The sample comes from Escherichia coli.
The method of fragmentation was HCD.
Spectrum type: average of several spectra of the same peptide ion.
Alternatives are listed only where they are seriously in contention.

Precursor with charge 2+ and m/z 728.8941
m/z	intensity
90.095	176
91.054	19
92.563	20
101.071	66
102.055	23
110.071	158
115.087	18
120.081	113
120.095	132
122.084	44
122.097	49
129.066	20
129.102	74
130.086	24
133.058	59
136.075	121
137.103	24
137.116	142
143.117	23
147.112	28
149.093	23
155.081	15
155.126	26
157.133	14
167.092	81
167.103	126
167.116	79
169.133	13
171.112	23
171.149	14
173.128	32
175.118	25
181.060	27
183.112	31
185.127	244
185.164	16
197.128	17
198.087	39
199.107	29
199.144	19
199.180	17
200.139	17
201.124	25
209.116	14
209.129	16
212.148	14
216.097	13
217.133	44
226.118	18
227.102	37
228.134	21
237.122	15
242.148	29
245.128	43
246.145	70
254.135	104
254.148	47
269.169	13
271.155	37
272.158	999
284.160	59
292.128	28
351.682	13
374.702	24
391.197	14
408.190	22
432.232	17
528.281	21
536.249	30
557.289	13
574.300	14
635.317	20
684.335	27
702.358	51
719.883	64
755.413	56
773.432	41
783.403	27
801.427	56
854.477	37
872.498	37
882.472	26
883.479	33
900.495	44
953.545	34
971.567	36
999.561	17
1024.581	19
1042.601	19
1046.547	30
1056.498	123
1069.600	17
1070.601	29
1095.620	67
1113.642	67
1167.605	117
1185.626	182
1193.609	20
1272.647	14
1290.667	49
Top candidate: R[+10.0083]PFYQVVVADSR[+10.0083]
How sure: 0.99
Modifications: a heavy SILAC label on R1 and a heavy SILAC label on R12
Molecular formula: C53[13C]12H101N11[15N]8O18
Bonds covered: 11 of 11
Taxon: Escherichia coli
Stretches of unproven order: none
Fragment ions: [(272.158, "y2"), (185.127, "y1"), (1185.626, "b10"), (136.075, "imm Y"), (1167.605, "b10-H2O"), (120.081, "imm F"), (167.116, "y1-H2O"), (101.071, "imm Q"), (719.883, "p-H2O++"), (801.427, "b6"), (702.358, "b5"), (1290.667, "y11"), (254.148, "y2-H2O"), (217.133, "internal PF-CO"), (900.495, "b7"), (245.128, "internal PF"), (773.432, "a6"), (872.498, "a7"), (971.567, "a8"), (883.479, "y8"), (1046.547, "y9"), (536.249, "internal PFYQ"), (1070.601, "b9"), (292.128, "internal YQ"), (171.112, "internal VA"), (143.117, "internal VA-CO"), (408.190, "internal PFY"), (228.134, "internal QV"), (635.317, "internal PFYQV"), (1193.609, "y10"), (1042.601, "a9"), (199.144, "internal VV"), (999.561, "b8"), (200.139, "internal QV-CO"), (391.197, "internal YQV"), (171.149, "internal VV-CO"), (1272.647, "b11"), (574.300, "b4"), (557.289, "y5")]